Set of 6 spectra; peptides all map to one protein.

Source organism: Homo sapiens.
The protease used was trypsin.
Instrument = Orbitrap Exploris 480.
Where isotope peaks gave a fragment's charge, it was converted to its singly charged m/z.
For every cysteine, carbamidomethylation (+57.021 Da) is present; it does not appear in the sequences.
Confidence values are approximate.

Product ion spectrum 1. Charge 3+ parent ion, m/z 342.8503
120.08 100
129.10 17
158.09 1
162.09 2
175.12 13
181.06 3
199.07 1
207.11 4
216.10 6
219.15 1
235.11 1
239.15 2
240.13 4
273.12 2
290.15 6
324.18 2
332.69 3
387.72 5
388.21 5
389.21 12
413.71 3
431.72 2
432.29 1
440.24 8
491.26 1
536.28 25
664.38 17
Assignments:
mz,ion
175.12,y1 +R
290.15,y2 +D
389.21,y3 +V
536.28,y4 +F
664.38,y5 +K
332.69,y5 2+
440.24,y7 2+ +SQ
235.11,b2 +FS
491.26,b4 +QK
158.09,y1-NH3
273.12,y2-NH3
324.18,y5-NH3 2+
387.72,y6-H2O 2+
388.21,y6-NH3 2+
431.72,y7-NH3 2+
207.11,a2
216.10,internal SQ
120.08,immonium F
First choice: FSQKFVDR
How sure: almost certain

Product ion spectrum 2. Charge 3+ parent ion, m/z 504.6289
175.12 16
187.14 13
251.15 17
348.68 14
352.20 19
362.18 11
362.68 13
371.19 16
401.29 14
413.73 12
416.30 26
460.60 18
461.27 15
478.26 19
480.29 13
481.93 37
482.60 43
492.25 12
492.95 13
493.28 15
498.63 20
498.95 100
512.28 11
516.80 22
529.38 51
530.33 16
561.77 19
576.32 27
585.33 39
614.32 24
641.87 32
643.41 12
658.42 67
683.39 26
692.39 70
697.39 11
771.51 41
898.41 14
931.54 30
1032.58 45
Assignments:
mz,ion
416.30,y3 +LRK
529.38,y4 +L
658.42,y5 +E
771.51,y6 +L
931.54,y7 +C
1032.58,y8 +T
516.80,y8 2+
585.33,y9 2+ +H
641.87,y10 2+ +L
692.39,y11 2+ +T
480.29,b4
371.19,b6 2+ +TC
492.25,b8 2+ +LE
683.39,b11 2+ +LLR
576.32,y9-H2O 2+
362.18,b6-H2O 2+
362.68,b6-NH3 2+
498.63,prec-H2O 3+
498.95,prec-NH3 3+
251.15,internal LH
352.20,internal TLH
First choice: KTLHTCLELLRK
How sure: almost certain

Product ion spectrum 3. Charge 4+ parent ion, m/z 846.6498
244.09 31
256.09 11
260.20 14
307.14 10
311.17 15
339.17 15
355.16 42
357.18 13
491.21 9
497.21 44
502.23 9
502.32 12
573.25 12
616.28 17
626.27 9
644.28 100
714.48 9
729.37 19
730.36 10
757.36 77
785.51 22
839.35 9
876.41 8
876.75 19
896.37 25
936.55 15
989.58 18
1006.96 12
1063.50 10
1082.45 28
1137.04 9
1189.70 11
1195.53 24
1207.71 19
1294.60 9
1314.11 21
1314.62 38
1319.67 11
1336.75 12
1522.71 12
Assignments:
mz,ion
307.14,y2 +CK
573.25,y4 +HE
839.35,y6 +HE
896.37,y7 +G
1082.45,y8 +W
1195.53,y9 +I
1294.60,y10 +V
1522.71,y12 +DL
1006.96,y16 2+
1063.50,y17 2+ +L
1137.04,y18 2+ +F
1314.11,y21 2+ +PEQ
876.41,y21 3+
497.21,b5
644.28,b6 +F
757.36,b7 +I
626.27,b6-H2O
616.28,a6
729.37,a7
355.16,internal PEQ
491.21,internal FLDD
502.23,internal PEQF
876.75,y21 3+ iso1
1314.62,y21 2+ iso1
First choice: HGSTNFIPEQFLDDFIDLVIWGHEHECK
How sure: almost certain

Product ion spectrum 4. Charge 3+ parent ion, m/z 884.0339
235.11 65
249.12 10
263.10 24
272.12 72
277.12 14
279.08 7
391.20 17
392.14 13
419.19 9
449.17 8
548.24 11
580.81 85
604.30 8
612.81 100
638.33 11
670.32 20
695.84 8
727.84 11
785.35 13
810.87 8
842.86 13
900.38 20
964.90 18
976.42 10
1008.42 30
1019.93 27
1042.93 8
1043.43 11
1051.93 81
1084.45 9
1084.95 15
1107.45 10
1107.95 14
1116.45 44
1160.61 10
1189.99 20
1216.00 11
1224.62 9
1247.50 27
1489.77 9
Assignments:
mz,ion
1224.62,y10
612.81,y10 2+
670.32,y11 2+ +D
727.84,y12 2+ +D
785.35,y13 2+ +D
842.86,y14 2+ +D
900.38,y15 2+ +D
964.90,y16 2+ +E
1008.42,y17 2+ +S
1051.93,y18 2+ +S
1116.45,y19 2+ +E
1189.99,y20 2+ +F
1247.50,y21 2+ +D
272.12,b3 +GVD
419.19,b4 +F
548.24,b5 +E
1160.61,y10-CH4SO
580.81,y10-CH4SO 2+
604.30,y10-NH3 2+
638.33,y11-CH4SO 2+
695.84,y12-CH4SO 2+
810.87,y14-CH4SO 2+
976.42,y17-CH4SO 2+
1019.93,y18-CH4SO 2+
1042.93,y18-H2O 2+
1043.43,y18-NH3 2+
1084.45,y19-CH4SO 2+
1107.45,y19-H2O 2+
1107.95,y19-NH3 2+
391.20,a4
235.11,internal DF-CO
249.12,internal FE-CO
263.10,internal DF
277.12,internal FE
392.14,internal DFE
1084.95,y19-CH4SO 2+ iso1
First choice: GVDFESSEDDDDDPFM[Oxidation]NTSSLRR
How sure: almost certain

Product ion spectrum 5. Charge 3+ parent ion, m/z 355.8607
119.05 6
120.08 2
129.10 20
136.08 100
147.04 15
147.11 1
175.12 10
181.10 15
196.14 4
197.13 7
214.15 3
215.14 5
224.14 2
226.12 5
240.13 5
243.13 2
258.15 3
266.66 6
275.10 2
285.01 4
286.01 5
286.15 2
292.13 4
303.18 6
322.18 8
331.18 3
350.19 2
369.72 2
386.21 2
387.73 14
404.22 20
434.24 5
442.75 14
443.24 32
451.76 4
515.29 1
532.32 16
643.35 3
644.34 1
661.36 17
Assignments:
mz,ion
175.12,y1 +R
303.18,y2 +Q
404.22,y3 +T
532.32,y4 +K
266.66,y4 2+
661.36,y5 +E
331.18,y5 2+
387.73,y6 2+ +L
451.76,y7 2+ +Q
292.13,b2 +YQ
286.15,y2-NH3
386.21,y3-H2O
515.29,y4-NH3
258.15,y4-NH3 2+
643.35,y5-H2O
322.18,y5-H2O 2+
442.75,y7-H2O 2+
443.24,y7-NH3 2+
275.10,b2-NH3
644.34,b5-H2O
350.19,prec-NH3 3+
215.14,internal LE-CO
243.13,internal LE
136.08,immonium Y
First choice: YQLEKTQR
How sure: almost certain

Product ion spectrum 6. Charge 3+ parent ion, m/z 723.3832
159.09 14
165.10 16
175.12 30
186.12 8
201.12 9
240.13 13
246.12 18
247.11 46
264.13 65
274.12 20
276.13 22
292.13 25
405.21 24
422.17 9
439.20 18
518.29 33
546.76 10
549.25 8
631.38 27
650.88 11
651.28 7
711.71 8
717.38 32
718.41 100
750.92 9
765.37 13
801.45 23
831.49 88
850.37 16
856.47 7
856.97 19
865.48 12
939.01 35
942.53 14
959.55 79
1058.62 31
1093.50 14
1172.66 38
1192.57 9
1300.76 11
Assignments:
mz,ion
175.12,y1 +R
405.21,y3 +TE
518.29,y4 +L
631.38,y5 +L
718.41,y6 +S
831.49,y7 +L
959.55,y8 +Q
1058.62,y9 +V
1172.66,y10 +N
1300.76,y11 +K
650.88,y11 2+
750.92,y13 2+ +AE
801.45,y14 2+ +T
865.48,y15 2+ +Q
939.01,y16 2+ +F
292.13,b2 +QY
439.20,b3 +F
942.53,y8-NH3
856.47,y15-H2O 2+
856.97,y15-NH3 2+
274.12,b2-H2O
422.17,b3-NH3
549.25,b4-H2O
651.28,b5-NH3
850.37,b7-H2O
1093.50,b9-NH3
546.76,b9-H2O 2+
1192.57,b10-NH3
264.13,a2
717.38,prec-H2O 3+
201.12,internal LS
276.13,internal FQ
First choice: QYFQTAEKNVQLSLLTER
How sure: almost certain

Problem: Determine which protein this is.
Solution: Double-strand break repair protein MRE11 (MRE11, P49959).

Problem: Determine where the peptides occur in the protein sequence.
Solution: KTLHTCLELLRK (70-81), HGSTNFIPEQFLDDFIDLVIWGHEHECK (223-250), FSQKFVDR (381-388), QYFQTAEKNVQLSLLTER (435-452), YQLEKTQR (476-483), GVDFESSEDDDDDPFMNTSSLRR (683-705).

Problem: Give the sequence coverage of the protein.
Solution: A total of 97 of 708 residues (14%).